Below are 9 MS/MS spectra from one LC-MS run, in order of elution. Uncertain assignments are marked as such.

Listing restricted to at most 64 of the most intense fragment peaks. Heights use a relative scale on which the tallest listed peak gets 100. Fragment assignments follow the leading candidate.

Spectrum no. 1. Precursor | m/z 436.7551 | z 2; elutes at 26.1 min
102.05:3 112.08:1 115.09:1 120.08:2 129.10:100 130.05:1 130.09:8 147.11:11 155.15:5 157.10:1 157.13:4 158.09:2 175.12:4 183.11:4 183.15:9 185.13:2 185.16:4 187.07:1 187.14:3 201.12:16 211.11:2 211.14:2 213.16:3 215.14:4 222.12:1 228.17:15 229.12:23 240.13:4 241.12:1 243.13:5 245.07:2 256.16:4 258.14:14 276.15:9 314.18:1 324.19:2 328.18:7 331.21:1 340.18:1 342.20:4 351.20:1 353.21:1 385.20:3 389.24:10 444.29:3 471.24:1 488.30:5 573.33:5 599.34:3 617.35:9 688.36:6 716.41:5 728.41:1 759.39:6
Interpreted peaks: {"y(1) +K": 147.11, "y(2) +E": 276.15, "y(3) +L": 389.24, "y(4) +V": 488.30, "y(5) +E": 617.35, "y(6) +V": 716.41, "b(1) +[+57.0215]-V": 157.10, "b(2) +V": 256.16, "b(3) +E": 385.20, "y(1)-NH3": 130.09, "y(2)-H2O": 258.14, "y(5)-H2O": 599.34, "a(1)": 129.10, "a(2)": 228.17, "internal VL-CO": 185.16, "internal VE-CO": 201.12, "internal VE-H2O": 211.11, "internal VL": 213.16, "internal LE-CO": 215.14, "internal VE": 229.12, "internal LE": 243.13, "internal EVL-H2O": 324.19, "internal VEV": 328.18, "internal EVL": 342.20, "internal EVLE": 471.24, "Imm-E": 102.05}
Rank 1: [+57.0215]-VVEVLEK [high, 90%]
Formula: C39H69N9O13
Theoretical neutral mass: 871.5015 Da
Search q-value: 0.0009
Observed mass: 871.496 Da

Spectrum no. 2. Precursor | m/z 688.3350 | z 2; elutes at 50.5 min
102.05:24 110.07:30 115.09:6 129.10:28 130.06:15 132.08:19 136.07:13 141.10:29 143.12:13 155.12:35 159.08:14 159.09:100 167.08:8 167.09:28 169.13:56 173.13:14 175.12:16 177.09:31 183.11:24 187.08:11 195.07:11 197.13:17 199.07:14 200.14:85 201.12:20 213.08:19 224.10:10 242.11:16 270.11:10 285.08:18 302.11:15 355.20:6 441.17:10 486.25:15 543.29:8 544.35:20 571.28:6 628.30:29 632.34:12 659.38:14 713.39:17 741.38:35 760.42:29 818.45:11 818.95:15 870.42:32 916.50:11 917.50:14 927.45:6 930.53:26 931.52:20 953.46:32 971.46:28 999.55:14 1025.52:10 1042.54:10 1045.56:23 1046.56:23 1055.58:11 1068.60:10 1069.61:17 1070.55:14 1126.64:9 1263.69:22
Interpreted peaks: {"y(2) +SA": 177.09, "b(4)": 571.28, "b(5) +G": 628.30, "b(6) +I": 741.38, "b(7) +E": 870.42, "b(8) +T": 971.46, "b(9) +V": 1070.55, "y(2)-H2O": 159.08, "b(3)-NH3": 441.17, "b(8)-H2O": 953.46, "a(6)": 713.39, "a(9)": 1042.54, "Imm-E": 102.05}
Rank 1: [+43.0058]-ERELGIETVESA [high, 85%]
Formula: C56H94N16O24
Theoretical neutral mass: 1374.6627 Da
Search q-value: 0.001
Observed mass: 1374.655 Da

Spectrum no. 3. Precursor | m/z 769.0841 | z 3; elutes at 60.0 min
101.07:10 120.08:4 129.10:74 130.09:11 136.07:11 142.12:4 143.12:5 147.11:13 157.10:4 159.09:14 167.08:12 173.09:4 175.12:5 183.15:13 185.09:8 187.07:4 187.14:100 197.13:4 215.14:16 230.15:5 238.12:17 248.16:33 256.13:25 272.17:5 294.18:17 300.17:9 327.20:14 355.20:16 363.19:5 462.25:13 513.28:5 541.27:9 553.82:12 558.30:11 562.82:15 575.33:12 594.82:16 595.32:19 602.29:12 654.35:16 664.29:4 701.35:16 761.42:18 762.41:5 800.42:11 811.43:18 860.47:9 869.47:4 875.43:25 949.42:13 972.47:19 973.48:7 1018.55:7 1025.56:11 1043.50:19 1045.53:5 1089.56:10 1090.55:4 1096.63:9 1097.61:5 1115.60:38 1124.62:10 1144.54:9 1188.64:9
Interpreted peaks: {"y(1) +K": 147.11, "y(2) +T": 248.16, "y(3) +D": 363.19, "y(4) +V": 462.25, "y(5) +I": 575.33, "y(6) +W": 761.42, "y(7) +V": 860.47, "y(9) +SA": 1018.55, "y(10) +P": 1115.60, "y(10)²⁺": 558.30, "b(2) +TL": 215.14, "b(10)": 1089.56, "b(11) +V": 1188.64, "b(11)²⁺": 594.82, "y(1)-H2O": 129.10, "y(1)-NH3": 130.09, "y(2)-H2O": 230.15, "y(3)-H2O²⁺": 173.09, "y(10)-H2O": 1097.61, "b(2)-H2O": 197.13, "b(7)-H2O²⁺": 355.20, "b(10)-CH4SO": 1025.56, "a(2)": 187.14, "p-H2O³⁺": 762.41, "internal PS-CO": 157.10, "internal PS-H2O": 167.08, "internal PS": 185.09, "internal PSA-H2O": 238.12, "internal PSA": 256.13, "internal WI-CO": 272.17, "internal WI": 300.17, "internal PSAVW": 541.27, "internal PSAVWI": 654.35, "Imm-W": 159.09, "b(11)²⁺ isotope": 595.32}
Rank 1: TLGGIREM[+15.9949]SKVPSAVWIVDTK with an M+2 precursor [very high, 99%]
Formula: C102H171N27O31S
Theoretical neutral mass: 2302.2355 Da
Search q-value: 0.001
Observed mass: 2304.230 Da (M+2 peak)

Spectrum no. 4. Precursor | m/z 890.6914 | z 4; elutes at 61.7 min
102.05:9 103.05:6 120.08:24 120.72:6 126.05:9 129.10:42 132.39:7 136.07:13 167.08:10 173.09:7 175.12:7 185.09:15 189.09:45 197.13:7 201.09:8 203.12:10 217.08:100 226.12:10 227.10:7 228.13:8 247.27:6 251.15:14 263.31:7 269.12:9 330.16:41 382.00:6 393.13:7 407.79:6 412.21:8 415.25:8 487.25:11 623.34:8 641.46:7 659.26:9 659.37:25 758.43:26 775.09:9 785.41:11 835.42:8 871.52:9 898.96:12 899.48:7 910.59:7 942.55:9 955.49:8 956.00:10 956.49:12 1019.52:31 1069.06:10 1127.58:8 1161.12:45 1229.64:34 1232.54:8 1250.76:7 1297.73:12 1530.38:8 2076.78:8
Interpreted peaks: {"y(5)": 623.34, "y(13)²⁺": 785.41, "y(15)²⁺ +QV": 898.96, "y(16)²⁺ +I": 955.49, "y(17)²⁺ +Q": 1019.52, "y(18)²⁺ +V": 1069.06, "y(20)²⁺ +PS": 1161.12, "b(2) +SE": 217.08, "b(3) +I": 330.16, "y(1)-H2O": 129.10, "a(2)": 189.09, "internal QPSV": 412.21, "Imm-E": 102.05, "Imm-F": 120.08, "Imm-Y": 136.07}
Rank 1: SEIFTTAEDNQPSVQIQVYQGEREIAAYNKK with an M+3 precursor [high, 85%]
Formula: C155H242N42O54
Theoretical neutral mass: 3555.7482 Da
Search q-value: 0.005
Observed mass: 3558.736 Da (M+3 peak)

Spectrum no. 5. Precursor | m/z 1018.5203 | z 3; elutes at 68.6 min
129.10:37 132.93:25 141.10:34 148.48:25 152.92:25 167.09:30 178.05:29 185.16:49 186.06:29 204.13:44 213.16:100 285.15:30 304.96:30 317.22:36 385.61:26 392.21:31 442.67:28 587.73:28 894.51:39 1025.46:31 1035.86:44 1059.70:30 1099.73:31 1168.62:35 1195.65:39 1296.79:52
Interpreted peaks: {"y(2) +GK": 204.13, "y(3) +L": 317.22, "b(2) +VI": 213.16, "b(11)": 1195.65, "y(1)-H2O": 129.10, "a(2)": 185.16}
Rank 1: VIVAEGDRIIEGQVLADGPATENGEMALGK with an M+1 precursor [low, 55%]; or VIVAEGDRIIEGQVLADGPATEN[+0.9840]GEMALGK [very low, 5%]
Observed mass: 3052.539 Da (M+1 peak)

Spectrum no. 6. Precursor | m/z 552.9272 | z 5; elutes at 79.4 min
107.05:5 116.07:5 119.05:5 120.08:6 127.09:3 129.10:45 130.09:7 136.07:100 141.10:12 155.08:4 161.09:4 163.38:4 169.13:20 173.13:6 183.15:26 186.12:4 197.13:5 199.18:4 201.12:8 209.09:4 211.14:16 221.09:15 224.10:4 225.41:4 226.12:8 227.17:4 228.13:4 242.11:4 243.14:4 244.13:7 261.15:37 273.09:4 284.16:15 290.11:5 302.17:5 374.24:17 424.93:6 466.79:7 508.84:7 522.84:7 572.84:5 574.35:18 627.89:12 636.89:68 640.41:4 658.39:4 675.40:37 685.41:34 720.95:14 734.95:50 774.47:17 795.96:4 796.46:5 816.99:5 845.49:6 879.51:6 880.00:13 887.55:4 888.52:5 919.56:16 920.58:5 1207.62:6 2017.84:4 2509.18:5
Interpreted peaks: {"y(2) +NK": 261.15, "y(3) +I": 374.24, "y(5) +SL": 574.35, "y(6) +T": 675.40, "y(7) +V": 774.47, "y(8) +L": 887.55, "b(2) +KG": 186.12, "b(10)²⁺": 522.84, "b(12)²⁺ +ID": 636.89, "b(12)³⁺": 424.93, "b(13)²⁺ +P": 685.41, "b(14)²⁺ +V": 734.95, "y(1)-H2O": 129.10, "y(1)-NH3": 130.09, "y(2)-NH3": 244.13, "b(12)-H2O²⁺": 627.89, "b(17)-H2O²⁺": 879.51, "b(17)-NH3²⁺": 880.00, "internal GP-CO": 127.09, "internal GP": 155.08, "internal PV-CO": 169.13, "internal VT-CO": 173.13, "internal PL-CO": 183.15, "internal PV": 197.13, "internal II-CO": 199.18, "internal VT": 201.12, "internal PL": 211.14, "internal YG": 221.09, "internal GSP-H2O": 224.10, "internal GPA": 226.12, "internal II": 227.17, "internal IN": 228.13, "internal GSP": 242.11, "internal TSL-H2O": 284.16, "internal TSL": 302.17, "Imm-Y": 136.07}
Rank 1: KGPAPKRPVIIDPVYGSPLVTSLINK with an M+1 precursor [high, 90%]
Formula: C128H215N33O34
Theoretical neutral mass: 2758.6109 Da
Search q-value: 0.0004
Observed mass: 2759.600 Da (M+1 peak)

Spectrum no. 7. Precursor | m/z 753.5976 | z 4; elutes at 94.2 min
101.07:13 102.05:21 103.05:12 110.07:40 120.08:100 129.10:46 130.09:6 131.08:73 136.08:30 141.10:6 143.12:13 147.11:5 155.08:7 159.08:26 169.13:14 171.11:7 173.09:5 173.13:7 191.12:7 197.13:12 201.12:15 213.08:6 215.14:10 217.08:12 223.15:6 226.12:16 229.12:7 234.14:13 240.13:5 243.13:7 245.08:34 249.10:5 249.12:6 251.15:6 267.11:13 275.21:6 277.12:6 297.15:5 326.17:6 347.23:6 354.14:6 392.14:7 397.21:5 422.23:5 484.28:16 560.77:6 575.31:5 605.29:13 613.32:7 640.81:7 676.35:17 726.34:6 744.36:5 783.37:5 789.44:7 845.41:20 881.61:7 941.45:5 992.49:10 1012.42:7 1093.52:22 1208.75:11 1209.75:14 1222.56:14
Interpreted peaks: {"y(1) +K": 147.11, "y(2) +S": 234.14, "y(3) +I": 347.23, "y(4) +H": 484.28, "y(5) +E": 613.32, "y(6) +M": 744.36, "y(7) +T": 845.41, "y(8) +F": 992.49, "y(9) +T": 1093.52, "y(10) +E": 1222.56, "b(2) +SA": 159.08, "b(7)": 726.34, "y(1)-H2O": 129.10, "y(1)-NH3": 130.09, "a(2)": 131.08, "internal IS-CO": 173.13, "internal LT-H2O": 197.13, "internal IS": 201.12, "internal LT": 215.14, "internal DE-CO": 217.08, "internal HI-CO": 223.15, "internal DI": 229.12, "internal IE": 243.13, "internal DE": 245.08, "internal EH-H2O": 249.10, "internal TF": 249.12, "internal HI": 251.15, "internal EH": 267.11, "internal EF": 277.12, "internal DEF": 392.14, "Imm-Q": 101.07, "Imm-E": 102.05, "Imm-H": 110.07, "Imm-F": 120.08}
Rank 1: SALTEHSSQGGDIDEFIETFTMEHISK with an M+2 precursor [very high, 98%]
Formula: C129H197N33O48S
Theoretical neutral mass: 3008.3709 Da
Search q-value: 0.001
Observed mass: 3010.361 Da (M+2 peak)

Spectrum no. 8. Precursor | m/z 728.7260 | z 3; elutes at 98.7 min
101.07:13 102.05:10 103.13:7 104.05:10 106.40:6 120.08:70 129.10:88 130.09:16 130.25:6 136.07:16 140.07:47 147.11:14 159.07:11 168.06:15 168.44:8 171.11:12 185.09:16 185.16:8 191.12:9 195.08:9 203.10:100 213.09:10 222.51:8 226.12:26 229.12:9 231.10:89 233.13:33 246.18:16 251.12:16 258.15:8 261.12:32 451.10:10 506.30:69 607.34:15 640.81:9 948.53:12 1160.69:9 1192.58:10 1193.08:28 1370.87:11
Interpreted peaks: {"y(1) +K": 147.11, "y(2) +V": 246.18, "y(4) +PY": 506.30, "y(5) +T": 607.34, "y(8) +DLL": 948.53, "y(10) +VI": 1160.69, "b(2) +TE": 231.10, "y(1)-H2O": 129.10, "y(1)-NH3": 130.09, "b(2)-H2O": 213.09, "a(2)": 203.10, "internal TG": 159.07, "internal ID": 229.12, "internal PY-CO": 233.13, "internal TGV": 258.15, "internal PY": 261.12, "Imm-E": 102.05, "Imm-M": 104.05, "Imm-F": 120.08, "Imm-Y": 136.07}
Rank 1: TEMFETGVKVIDLLTPYVK with an M+1 precursor [high, 90%]
Formula: C101H163N21O30S
Theoretical neutral mass: 2182.1595 Da
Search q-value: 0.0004
Observed mass: 2183.156 Da (M+1 peak)

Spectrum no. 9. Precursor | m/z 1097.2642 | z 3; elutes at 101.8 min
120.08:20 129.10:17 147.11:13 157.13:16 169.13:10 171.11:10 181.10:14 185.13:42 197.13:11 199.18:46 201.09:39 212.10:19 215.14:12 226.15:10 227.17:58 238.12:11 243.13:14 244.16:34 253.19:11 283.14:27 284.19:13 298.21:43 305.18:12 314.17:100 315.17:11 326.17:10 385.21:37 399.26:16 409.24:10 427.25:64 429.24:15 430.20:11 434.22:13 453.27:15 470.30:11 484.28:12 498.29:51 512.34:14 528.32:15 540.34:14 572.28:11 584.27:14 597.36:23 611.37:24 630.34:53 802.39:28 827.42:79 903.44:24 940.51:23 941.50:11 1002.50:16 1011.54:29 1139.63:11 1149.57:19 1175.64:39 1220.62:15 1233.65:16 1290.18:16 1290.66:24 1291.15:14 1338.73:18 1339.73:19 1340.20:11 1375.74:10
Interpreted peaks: {"y(1) +K": 147.11, "y(2) +P": 244.16, "y(4) +NA": 429.24, "y(5) +V": 528.32, "y(8) +PSD": 827.42, "y(9) +L": 940.51, "y(10) +A": 1011.54, "y(11) +K": 1139.63, "y(13) +AQ": 1338.73, "y(23)²⁺": 1175.64, "y(25)²⁺ +ND": 1290.18, "b(2) +IL": 227.17, "b(3) +A": 298.21, "b(4) +E": 427.25, "b(5) +L": 540.34, "b(6) +A": 611.37, "y(1)-H2O": 129.10, "y(2)-H2O": 226.15, "b(4)-H2O": 409.24, "a(2)": 199.18, "a(4)": 399.26, "a(5)": 512.34, "internal LA-CO": 157.13, "internal AV": 171.11, "internal LA": 185.13, "internal AE": 201.09, "internal PN": 212.10, "internal EL-CO": 215.14, "internal EL": 243.13, "internal PNA": 283.14, "internal LAV": 284.19, "internal LAE": 314.17, "internal AELA": 385.21, "internal PNAFAA": 572.28, "internal PSDVNA": 584.27, "Imm-F": 120.08, "y(13) isotope": 1339.73}
Rank 1: ILAELAVNDPNAFAALVEVAQKALPSDVNAPK with an M+1 precursor [moderate, 80%]; or ILAELAVN[+0.9840]DPNAFAALVEVAQKALPSDVNAPK [very low, 15%]
Observed mass: 3288.771 Da (M+1 peak)

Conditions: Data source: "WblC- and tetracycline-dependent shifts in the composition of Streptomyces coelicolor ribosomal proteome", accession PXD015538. Species of origin: Streptomyces coelicolor A3(2). YEME cultures treated with 0.25 µg/ml tetracycline for 2 h; 70S ribosomes purified by sucrose gradient, urea denatured, reduced, alkylated, trypsin digested, C18 cleaned; nanoLC C18 100 min gradient, Q Exactive HCD, label-free quantification in MaxQuant. The digest was prepared with trypsin. Fragment spectra were generated by HCD and measured on Q Exactive.